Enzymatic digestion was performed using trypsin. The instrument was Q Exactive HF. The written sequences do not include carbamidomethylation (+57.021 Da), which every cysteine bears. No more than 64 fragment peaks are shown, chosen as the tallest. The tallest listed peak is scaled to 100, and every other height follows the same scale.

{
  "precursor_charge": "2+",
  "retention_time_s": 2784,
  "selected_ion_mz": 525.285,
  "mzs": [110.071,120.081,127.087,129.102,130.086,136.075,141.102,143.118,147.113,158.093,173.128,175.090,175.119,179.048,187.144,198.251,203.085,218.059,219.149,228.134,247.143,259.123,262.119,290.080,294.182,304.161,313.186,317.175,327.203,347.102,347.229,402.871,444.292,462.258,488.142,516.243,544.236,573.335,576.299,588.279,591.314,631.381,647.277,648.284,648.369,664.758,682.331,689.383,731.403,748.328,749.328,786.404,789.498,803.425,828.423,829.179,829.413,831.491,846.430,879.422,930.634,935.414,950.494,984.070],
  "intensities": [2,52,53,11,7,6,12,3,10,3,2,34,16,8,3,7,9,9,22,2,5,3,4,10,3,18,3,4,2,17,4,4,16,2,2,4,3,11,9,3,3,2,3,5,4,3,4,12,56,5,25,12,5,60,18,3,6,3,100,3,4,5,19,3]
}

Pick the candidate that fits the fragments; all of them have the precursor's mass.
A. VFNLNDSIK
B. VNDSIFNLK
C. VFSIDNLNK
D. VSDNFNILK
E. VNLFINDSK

A
b and y ions that find a matching peak: 8 for A, 2 for B, 4 for C, 2 for D and 4 for E.

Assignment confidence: very strong, 99%
What each peak is: imm F 120.081; y1-H2O 129.102; y1-NH3 130.086; y1 147.113; a2 219.149; b2 247.143; y3 347.229; y4 462.258; y5 576.299; y6 689.383; y7-NH3 786.404; y7 803.425; y8 950.494